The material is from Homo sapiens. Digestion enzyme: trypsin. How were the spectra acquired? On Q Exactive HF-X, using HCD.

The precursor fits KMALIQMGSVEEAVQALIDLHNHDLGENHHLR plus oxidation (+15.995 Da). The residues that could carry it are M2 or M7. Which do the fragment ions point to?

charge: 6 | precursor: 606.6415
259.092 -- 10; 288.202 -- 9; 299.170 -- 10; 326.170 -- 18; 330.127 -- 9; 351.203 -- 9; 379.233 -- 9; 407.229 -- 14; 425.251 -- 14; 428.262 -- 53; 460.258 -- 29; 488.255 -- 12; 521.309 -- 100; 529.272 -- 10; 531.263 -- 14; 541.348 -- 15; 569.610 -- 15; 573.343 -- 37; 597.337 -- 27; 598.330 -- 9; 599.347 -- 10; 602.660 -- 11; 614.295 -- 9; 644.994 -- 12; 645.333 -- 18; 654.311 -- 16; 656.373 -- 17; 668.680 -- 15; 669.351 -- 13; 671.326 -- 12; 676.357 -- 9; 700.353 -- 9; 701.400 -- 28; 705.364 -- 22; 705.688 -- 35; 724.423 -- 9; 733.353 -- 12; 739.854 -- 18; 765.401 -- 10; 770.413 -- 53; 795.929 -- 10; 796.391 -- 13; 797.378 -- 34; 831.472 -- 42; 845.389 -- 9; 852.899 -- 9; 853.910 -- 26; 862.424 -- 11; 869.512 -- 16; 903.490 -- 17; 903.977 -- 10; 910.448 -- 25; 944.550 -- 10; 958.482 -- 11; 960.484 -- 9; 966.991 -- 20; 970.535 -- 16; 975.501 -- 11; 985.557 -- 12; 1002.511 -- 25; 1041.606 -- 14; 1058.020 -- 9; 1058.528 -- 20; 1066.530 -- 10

Result: site M2, KM(ox)ALIQMGSVEEAVQALIDLHNHDLGENHHLR. Supporting ion data: b4+ at 460.258, b5+ at 573.343 and b6+ at 701.400. Fit: M2, not M7.

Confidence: 99%
Ions assigned: 288.202 is y2+, 299.170 is internal AVQ, 330.127 is internal EEA, 351.203 is b6++, 460.258 is b4+, 488.255 is y8++, 529.272 is b10-H2O++, 531.263 is y13+++, 569.610 is y14+++, 573.343 is b5+, 614.295 is y10++, 644.994 is y16+++, 645.333 is y16+++ iso1, 668.680 is y17+++, 671.326 is y11++, 676.357 is y5+, 701.400 is b6+, 739.854 is y12++, 765.401 is b21+++, 796.391 is y13++, 845.389 is y7-NH3+, 853.910 is y14++, 862.424 is y7+, 910.448 is y15++, 958.482 is b9-H2O+, 966.991 is y16++, 975.501 is y8+, 1002.511 is y17++, 1058.020 is y18-NH3++, 1058.528 is b10-NH3+, 1066.530 is y18++